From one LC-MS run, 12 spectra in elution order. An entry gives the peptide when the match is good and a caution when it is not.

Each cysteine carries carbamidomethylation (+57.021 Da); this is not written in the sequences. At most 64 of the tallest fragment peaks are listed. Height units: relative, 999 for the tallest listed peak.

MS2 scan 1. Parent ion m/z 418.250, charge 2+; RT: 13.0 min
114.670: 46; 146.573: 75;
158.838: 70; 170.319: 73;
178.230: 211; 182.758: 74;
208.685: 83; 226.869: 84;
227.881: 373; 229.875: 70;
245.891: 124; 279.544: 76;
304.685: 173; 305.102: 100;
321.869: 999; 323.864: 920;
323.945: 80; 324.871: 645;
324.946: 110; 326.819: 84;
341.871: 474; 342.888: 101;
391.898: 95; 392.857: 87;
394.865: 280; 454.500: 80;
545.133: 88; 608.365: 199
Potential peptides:
1. INPAHRK - 0.30
Observed mass: 834.485 Da
Fragment annotation: 608.365 y5 | 304.685 y5 2+

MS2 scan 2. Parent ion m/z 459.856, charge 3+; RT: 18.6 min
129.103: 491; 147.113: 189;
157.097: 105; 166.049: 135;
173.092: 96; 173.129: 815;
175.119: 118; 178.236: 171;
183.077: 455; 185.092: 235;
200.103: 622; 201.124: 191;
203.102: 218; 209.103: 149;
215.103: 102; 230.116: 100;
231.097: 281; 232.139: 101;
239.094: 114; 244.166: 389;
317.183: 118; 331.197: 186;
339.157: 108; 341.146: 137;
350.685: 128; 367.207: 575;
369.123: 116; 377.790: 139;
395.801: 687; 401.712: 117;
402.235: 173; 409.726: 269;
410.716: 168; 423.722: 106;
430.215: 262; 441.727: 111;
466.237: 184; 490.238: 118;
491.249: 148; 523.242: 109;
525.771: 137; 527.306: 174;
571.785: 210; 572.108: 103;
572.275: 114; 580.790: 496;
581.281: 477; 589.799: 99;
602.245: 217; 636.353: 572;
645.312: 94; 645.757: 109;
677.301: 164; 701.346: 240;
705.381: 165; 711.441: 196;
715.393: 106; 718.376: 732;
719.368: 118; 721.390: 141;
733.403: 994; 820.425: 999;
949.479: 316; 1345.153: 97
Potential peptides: unassigned
Observed mass: 1376.546 Da

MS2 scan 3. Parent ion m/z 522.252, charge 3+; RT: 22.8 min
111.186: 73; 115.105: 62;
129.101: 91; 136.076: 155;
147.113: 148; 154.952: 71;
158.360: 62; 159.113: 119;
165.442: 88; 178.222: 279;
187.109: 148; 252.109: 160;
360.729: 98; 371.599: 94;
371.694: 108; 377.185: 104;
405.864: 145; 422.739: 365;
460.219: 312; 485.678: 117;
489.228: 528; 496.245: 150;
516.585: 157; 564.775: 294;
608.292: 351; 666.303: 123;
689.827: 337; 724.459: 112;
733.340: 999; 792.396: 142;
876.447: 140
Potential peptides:
1. VSYSHDGSNSLKDR - 0.90
Modifications: none | Monoisotopic mass: 1563.7277 Da | Observed mass: 1563.734 Da | Order not shown by the fragments: D6-R14
Fragment annotation: 496.245 y9 2+ | 564.775 y10 2+ | 608.292 y11 2+ | 405.864 y11 3+ | 689.827 y12 2+ | 460.219 y12 3+ | 733.340 y13 2+ | 489.228 y13 3+ | 187.109 b2 | 159.113 a2 | 136.076 immonium Y

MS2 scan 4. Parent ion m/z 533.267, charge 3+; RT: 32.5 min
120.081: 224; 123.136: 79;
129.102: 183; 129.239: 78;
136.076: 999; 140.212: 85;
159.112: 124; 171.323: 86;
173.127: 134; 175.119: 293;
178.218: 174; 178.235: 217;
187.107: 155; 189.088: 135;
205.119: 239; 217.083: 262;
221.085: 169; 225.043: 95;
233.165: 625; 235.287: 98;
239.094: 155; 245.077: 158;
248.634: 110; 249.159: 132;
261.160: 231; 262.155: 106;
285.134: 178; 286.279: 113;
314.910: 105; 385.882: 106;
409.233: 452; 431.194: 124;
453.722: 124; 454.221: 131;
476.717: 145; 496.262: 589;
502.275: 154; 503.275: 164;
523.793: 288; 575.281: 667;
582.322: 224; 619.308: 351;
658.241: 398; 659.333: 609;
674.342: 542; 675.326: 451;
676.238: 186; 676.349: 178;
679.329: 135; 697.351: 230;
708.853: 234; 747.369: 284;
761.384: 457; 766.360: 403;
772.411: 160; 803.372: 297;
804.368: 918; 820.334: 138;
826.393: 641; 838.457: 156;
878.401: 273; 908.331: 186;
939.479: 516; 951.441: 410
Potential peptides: unknown
Observed mass: 1596.779 Da

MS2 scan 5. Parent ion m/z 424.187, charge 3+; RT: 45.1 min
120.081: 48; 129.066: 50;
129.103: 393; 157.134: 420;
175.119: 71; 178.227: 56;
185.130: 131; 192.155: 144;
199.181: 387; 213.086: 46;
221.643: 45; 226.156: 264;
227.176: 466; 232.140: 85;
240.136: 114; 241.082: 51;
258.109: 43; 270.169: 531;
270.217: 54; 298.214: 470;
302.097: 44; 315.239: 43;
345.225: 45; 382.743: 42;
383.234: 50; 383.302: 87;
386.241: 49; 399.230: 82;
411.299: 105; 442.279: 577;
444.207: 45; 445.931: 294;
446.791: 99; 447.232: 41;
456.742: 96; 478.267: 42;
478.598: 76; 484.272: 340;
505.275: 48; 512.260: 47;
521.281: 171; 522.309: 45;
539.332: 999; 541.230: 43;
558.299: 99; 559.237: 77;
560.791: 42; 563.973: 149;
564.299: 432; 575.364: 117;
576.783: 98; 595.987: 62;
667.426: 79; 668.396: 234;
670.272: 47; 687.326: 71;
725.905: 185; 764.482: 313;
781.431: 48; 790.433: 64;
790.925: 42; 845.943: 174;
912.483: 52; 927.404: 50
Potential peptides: no peptide assigned
Observed mass: 1269.539 Da

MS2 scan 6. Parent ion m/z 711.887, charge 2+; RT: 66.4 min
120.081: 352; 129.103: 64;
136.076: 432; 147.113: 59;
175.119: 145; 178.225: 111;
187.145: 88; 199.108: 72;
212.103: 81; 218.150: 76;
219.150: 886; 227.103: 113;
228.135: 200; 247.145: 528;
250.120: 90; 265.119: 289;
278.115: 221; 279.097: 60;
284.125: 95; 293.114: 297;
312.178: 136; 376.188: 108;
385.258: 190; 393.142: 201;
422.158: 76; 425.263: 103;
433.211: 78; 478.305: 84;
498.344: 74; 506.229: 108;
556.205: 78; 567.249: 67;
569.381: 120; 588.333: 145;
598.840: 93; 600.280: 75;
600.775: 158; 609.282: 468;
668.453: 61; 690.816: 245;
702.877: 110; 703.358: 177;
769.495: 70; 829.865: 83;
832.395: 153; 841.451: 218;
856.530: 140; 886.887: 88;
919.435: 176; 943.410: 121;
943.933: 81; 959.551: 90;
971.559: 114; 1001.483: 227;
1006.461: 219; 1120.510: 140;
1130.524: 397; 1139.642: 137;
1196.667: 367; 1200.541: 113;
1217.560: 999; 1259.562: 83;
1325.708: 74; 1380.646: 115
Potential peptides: none found
Observed mass: 1421.759 Da

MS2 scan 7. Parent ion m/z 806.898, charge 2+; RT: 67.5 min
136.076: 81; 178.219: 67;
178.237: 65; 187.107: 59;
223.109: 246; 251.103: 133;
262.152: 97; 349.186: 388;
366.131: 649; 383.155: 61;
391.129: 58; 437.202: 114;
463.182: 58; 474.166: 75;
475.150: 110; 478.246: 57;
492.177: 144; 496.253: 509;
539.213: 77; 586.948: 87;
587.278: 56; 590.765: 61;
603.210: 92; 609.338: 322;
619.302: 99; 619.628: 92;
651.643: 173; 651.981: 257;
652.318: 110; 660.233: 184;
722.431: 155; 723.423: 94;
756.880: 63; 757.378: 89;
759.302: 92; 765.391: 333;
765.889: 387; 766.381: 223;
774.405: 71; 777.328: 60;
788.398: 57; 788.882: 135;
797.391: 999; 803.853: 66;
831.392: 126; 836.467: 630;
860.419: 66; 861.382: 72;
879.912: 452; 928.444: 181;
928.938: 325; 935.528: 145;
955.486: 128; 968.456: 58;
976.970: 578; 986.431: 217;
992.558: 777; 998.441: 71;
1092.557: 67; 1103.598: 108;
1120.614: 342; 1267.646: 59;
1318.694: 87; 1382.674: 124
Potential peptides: not identified
Observed mass: 1611.781 Da
Several fragments fit a peptide of similar m/z: QTDM[Oxidation]QGVNLLFSSR (2+), giving 262.152 y2 | 349.186 y3 | 492.177 b4 | 496.253 y4 | 609.338 y5 | 836.467 y7 | 935.528 y8 | 992.558 y9 | 1120.614 y10 | 1267.646 y11 | 1382.674 y12

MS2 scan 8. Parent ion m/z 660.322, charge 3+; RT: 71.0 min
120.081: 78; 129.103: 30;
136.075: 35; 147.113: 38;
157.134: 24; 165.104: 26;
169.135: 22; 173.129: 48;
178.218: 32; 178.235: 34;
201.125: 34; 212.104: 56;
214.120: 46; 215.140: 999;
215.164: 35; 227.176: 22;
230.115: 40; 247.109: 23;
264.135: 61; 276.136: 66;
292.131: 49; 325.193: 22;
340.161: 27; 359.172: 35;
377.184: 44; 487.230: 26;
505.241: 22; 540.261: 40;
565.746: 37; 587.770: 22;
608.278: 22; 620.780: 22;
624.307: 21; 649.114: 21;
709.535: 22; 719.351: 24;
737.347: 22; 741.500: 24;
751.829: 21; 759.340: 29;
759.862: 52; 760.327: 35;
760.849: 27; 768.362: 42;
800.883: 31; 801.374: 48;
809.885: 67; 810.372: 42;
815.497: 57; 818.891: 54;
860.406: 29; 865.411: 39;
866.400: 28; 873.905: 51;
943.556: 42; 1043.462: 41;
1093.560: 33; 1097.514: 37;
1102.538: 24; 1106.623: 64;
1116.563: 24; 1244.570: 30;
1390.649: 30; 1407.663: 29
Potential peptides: unknown
Observed mass: 1977.944 Da

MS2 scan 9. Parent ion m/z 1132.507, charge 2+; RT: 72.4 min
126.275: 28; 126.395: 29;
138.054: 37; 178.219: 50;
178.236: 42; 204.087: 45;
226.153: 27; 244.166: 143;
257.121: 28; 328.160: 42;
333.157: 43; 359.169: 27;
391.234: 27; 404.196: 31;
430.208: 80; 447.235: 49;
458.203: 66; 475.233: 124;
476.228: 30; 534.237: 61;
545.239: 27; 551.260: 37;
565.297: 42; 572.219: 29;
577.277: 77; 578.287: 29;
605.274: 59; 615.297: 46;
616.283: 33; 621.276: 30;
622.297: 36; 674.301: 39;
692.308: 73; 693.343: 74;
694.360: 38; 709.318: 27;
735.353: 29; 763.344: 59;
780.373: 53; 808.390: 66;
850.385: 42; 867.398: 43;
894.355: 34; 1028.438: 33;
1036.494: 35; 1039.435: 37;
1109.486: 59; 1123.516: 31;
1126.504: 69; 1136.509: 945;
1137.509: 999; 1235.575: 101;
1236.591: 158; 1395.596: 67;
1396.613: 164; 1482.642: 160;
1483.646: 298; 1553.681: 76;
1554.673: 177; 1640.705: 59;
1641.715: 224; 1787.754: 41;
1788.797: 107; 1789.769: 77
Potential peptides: unidentified
Observed mass: 2262.999 Da
Several fragments fit a peptide of similar m/z: AAANFFSASCVPCADQSSFPK (2+), giving 244.166 y2 | 328.160 b4 | 391.234 y3 | 475.233 b5 | 565.297 y5 | 622.297 b6 | 780.373 b8 | 867.398 b9 | 1126.504 b11 | 1136.509 y10 | 1235.575 y11 | 1395.596 y12 | 1482.642 y13 | 1553.681 y14 | 1640.705 y15

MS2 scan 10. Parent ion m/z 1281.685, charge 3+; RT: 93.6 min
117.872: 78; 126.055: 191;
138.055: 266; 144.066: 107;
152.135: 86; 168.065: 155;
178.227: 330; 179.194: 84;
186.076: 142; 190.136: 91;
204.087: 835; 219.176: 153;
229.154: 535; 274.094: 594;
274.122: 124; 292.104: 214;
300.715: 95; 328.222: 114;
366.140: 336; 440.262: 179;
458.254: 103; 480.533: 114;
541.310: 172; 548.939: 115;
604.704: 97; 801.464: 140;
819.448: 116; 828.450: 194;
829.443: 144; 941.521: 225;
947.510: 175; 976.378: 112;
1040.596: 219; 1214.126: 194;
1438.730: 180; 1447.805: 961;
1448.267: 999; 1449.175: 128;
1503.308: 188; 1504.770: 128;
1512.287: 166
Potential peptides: unassigned
Observed mass: 3842.033 Da

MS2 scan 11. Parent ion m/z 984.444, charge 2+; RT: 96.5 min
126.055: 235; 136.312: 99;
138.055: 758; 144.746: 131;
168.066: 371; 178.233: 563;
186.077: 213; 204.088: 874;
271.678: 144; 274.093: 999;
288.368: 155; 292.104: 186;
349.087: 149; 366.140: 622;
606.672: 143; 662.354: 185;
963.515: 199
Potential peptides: not identified
Observed mass: 1966.873 Da

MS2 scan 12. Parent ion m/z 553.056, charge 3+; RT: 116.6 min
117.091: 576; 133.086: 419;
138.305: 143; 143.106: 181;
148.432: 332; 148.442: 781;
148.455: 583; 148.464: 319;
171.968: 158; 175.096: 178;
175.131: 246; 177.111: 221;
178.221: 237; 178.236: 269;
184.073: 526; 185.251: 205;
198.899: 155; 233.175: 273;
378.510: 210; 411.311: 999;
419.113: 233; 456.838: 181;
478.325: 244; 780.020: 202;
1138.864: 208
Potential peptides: unknown
Observed mass: 1656.146 Da

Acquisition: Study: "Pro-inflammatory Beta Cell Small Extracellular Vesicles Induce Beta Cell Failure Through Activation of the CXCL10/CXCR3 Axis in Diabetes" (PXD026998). Organism(s): Mus musculus. Experimental condition: strain: MIN6; material: small extracellular vesicles from beta cells. Enzyme: trypsin. For these measurements the instrument was Orbitrap Fusion Lumos and fragmentation was done by HCD.